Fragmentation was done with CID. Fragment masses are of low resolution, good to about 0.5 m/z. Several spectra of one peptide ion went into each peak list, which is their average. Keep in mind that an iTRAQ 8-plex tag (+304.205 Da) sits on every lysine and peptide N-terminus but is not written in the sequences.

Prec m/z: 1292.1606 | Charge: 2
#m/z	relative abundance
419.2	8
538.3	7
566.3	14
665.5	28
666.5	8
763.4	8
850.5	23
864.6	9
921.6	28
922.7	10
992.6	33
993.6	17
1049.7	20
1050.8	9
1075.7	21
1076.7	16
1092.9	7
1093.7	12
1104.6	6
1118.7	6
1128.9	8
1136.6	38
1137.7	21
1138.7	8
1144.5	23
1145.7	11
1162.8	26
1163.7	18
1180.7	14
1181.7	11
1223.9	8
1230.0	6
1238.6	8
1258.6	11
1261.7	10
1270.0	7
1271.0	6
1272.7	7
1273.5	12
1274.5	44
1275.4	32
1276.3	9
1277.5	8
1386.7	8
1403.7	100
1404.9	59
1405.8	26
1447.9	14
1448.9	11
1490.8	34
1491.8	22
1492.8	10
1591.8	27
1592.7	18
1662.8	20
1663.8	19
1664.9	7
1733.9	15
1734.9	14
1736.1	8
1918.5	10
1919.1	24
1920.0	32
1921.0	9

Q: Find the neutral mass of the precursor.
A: It is 2582.307 Da, since (m/z − 1.00728) × 2 gives that value.

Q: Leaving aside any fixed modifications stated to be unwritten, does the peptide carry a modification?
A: No, none.

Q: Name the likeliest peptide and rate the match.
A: NFVGQAATSPGISGQTIQESMR
Certainty: 99%

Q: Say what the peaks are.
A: 419.2 [b1]; 538.3 [a2]; 566.3 [b2]; 665.5 [b3]; 666.5 [b3 M+1]; 763.4 [y6]; 850.5 [b5]; 864.6 [y7]; 921.6 [b6]; 922.7 [b6 M+1]; 992.6 [b7 or y8]; 1049.7 [y9]; 1050.8 [y9 M+1]; 1075.7 [b8-H2O]; 1093.7 [b8]; 1118.7 [y10-H2O]; 1136.6 [y10]; 1137.7 [y10 M+1]; 1162.8 [b9-H2O]; 1180.7 [b9]; 1181.7 [b9 M+1]; 1386.7 [y13-NH3]; 1403.7 [y13]; 1404.9 [y13 M+1]; 1447.9 [b12]; 1448.9 [b12 M+1]; 1490.8 [y14]; 1491.8 [y14 M+1]; 1591.8 [y15]; 1592.7 [y15 M+1]; 1662.8 [y16]; 1663.8 [y16 M+1]; 1733.9 [y17]; 1734.9 [y17 M+1]; 1919.1 [y19]; 1920.0 [y19 M+1]

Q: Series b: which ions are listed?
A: b1, b2, b3, b5, b6, b8, b9 and b12.